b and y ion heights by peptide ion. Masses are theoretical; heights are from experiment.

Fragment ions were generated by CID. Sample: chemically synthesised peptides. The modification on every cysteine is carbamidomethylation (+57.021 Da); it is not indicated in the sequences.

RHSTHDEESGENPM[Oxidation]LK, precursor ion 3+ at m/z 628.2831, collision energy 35
(252.65 3) [y4^2]
(260.20 4) [y2]
(294.17 8) [b2]
(310.16 11) [b5^2]
(367.67 57) [b6^2]
(374.19 2) [y6^2]
(381.20 4) [b3]
(407.23 2) [y3]
(432.19 62) [b7^2]
(446.22 2) [y8^2]
(482.25 20) [b4]
(496.71 100) [b8^2]
(504.29 29) [y4]
(510.74 2) [y9^2]
(540.23 56) [b9^2]
(568.74 19) [b10^2]
(575.26 4) [y10^2]
(618.33 24) [y5]
(619.31 31) [b5]
(633.26 1) [b11^2]
(690.28 57) [b12^2]
(701.30 10) [y12^2]
(734.33 16) [b6]
(738.81 4) [b13^2]
(747.37 16) [y6]
(751.83 2) [y13^2]
(795.34 5) [y14^2]
(804.39 42) [y7]
(812.33 22) [b14^2]
(863.38 10) [b7]
(868.87 20) [b15^2]
(891.42 57) [y8]
(992.42 5) [b8]
(1020.47 23) [y9]
(1149.51 12) [y10]
(1264.54 8) [y11]
(1265.51 5) [b11]

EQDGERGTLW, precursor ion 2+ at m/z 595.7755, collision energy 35
(205.10 100) [y1]
(258.11 5) [b2]
(316.68 3) [y5^2]
(318.18 54) [y2]
(358.15 5) [b6^2]
(419.23 22) [y3]
(467.22 8) [y8^2]
(476.25 41) [y4]
(493.73 43) [b9^2]
(531.25 8) [y9^2]
(559.20 11) [b5]
(632.35 30) [y5]
(715.30 5) [b6]
(761.39 5) [y6]
(772.32 5) [b7]
(818.42 14) [y7]
(873.37 16) [b8]
(933.44 41) [y8]
(986.45 68) [b9]

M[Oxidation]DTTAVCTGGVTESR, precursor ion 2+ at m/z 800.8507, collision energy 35
(262.15 7) [y2]
(263.07 4) [b2]
(364.12 4) [b3]
(391.19 4) [y3]
(465.16 3) [b4]
(492.24 29) [y4]
(536.20 10) [b5]
(591.31 5) [y5]
(635.27 31) [b6]
(648.33 12) [y6]
(705.35 27) [y7]
(806.40 13) [y8]
(896.35 6) [b8]
(953.37 4) [b9]
(966.43 100) [y9]
(1010.39 3) [b10]
(1065.50 49) [y10]
(1109.46 16) [b11]
(1136.54 21) [y11]
(1210.51 3) [b12]
(1237.58 11) [y12]
(1338.63 4) [y13]
(1339.55 9) [b13]
(1426.58 2) [b14]

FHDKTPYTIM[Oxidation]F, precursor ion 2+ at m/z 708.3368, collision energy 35
(285.13 22) [b2]
(313.12 27) [y2]
(363.68 2) [b6^2]
(400.16 6) [b3]
(426.21 7) [y3]
(445.21 3) [b7^2]
(495.74 1) [b8^2]
(508.76 3) [y8^2]
(527.25 5) [y4]
(528.26 13) [b4]
(552.28 9) [b9^2]
(566.27 2) [y9^2]
(625.80 71) [b10^2]
(629.30 22) [b5]
(634.80 19) [y10^2]
(690.32 100) [y5]
(787.37 26) [y6]
(888.42 9) [y7]
(889.42 16) [b7]
(990.47 11) [b8]
(1016.51 9) [y8]
(1103.55 41) [b9]
(1131.54 32) [y9]
(1250.59 1) [b10]

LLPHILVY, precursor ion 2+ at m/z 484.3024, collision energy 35
(182.08 47) [y1]
(227.18 29) [b2]
(281.15 26) [y2]
(324.23 3) [b3]
(344.23 1) [b6^2]
(371.22 8) [y6^2]
(394.23 25) [y3]
(427.76 4) [y7^2]
(461.29 29) [b4]
(507.32 2) [y4]
(574.37 3) [b5]
(687.46 37) [b6]
(741.43 90) [y6]
(786.52 100) [b7]

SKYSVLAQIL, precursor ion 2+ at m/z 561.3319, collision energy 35
(216.13 23) [b2]
(245.19 28) [y2]
(283.15 1) [b5^2]
(373.24 37) [y3]
(375.21 2) [b7^2]
(379.20 7) [b3]
(439.24 19) [b8^2]
(444.28 52) [y4]
(466.23 15) [b4]
(495.78 86) [b9^2]
(517.82 20) [y9^2]
(565.30 2) [b5]
(656.43 11) [y6]
(678.38 100) [b6]
(743.47 5) [y7]
(749.42 83) [b7]
(877.48 83) [b8]
(906.53 36) [y8]
(990.56 41) [b9]